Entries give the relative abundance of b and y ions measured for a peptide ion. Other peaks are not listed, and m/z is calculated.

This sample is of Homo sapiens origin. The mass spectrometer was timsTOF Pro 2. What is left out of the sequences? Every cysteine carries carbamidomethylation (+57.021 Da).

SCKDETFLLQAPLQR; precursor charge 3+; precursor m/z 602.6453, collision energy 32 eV
303.178 48 y2
491.192 19 b4
491.221 41 b8++
513.314 81 y4
547.763 2 b9++
584.352 100 y5
620.234 22 b5
658.372 33 y11++
712.410 93 y6
721.282 19 b6
779.933 2 y13++
825.494 70 y7
868.351 44 b7
938.578 16 y8
981.435 29 b8
1085.647 14 y9
1094.519 19 b9

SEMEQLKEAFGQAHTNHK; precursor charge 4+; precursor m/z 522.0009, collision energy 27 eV
284.172 92 y2
499.262 43 y4
520.257 83 y9++
620.297 100 y11++
636.321 52 y5
684.344 56 y12++
707.358 21 y6
804.916 78 y14++
869.437 66 y15++
892.438 45 y8

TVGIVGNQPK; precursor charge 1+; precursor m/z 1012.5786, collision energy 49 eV
486.267 72 y4
543.289 57 y5
642.357 63 y6
769.420 100 b8
866.473 69 b9